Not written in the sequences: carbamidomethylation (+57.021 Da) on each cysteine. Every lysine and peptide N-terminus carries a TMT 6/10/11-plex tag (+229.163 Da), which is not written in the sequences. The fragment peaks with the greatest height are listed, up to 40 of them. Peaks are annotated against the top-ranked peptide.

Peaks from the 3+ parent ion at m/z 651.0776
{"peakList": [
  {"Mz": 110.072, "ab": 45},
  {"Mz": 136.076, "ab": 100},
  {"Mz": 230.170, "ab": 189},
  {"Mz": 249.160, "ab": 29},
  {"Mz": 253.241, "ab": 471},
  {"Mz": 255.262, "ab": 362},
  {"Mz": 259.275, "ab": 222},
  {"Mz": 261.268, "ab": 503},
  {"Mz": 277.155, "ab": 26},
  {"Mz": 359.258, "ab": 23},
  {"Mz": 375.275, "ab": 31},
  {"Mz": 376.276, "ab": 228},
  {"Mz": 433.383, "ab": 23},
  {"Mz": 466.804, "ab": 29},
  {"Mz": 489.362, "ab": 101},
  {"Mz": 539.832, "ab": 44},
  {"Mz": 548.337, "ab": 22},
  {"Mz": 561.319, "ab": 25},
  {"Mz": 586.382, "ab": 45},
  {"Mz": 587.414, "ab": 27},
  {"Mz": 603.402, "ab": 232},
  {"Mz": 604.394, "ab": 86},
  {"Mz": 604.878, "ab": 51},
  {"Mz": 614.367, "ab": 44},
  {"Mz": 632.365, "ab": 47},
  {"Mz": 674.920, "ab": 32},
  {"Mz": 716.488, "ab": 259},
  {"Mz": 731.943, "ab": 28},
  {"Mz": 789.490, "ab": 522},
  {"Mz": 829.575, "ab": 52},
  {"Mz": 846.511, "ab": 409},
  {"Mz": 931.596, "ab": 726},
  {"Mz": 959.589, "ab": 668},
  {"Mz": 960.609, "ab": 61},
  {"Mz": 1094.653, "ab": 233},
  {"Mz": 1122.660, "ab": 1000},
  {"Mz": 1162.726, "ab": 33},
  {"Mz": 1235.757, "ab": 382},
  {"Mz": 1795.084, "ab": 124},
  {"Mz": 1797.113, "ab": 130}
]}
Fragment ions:
376.276,y1 +K
489.362,y2 +L
603.402,y3 +N
716.488,y4 +I
829.575,y5 +I
1162.726,y8 +GIY
789.490,b3 +KSD
846.511,b4 +G
959.589,b5 +I
1122.660,b6 +Y
1235.757,b7 +I
674.920,b8(2+) +I
731.943,b9(2+) +N
586.382,y3-NH3
931.596,a5
249.160,int(IY-CO)
277.155,int(IY)
136.076,imm Y
230.170,intact tag
Peptide matches:
1) KSDGIYIINLK	firm, 99%
Modifications: only the fixed ones; Calculated monoisotopic mass: 1950.2122 Da; Bonds covered: 8 of 10; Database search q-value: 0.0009; From protein: Small ribosomal subunit protein uS2 (Rpsa, P14206); Protein positions: 42-52; Observed mass: 1950.211 Da; Order not fixed by the main ion series: K1-D3

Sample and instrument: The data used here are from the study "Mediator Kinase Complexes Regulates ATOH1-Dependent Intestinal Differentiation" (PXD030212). Taxonomy: Mus musculus. Sample details: material: small intestinal organoids. The sample was digested using trypsin. Note that the instrument was Orbitrap Exploris 480.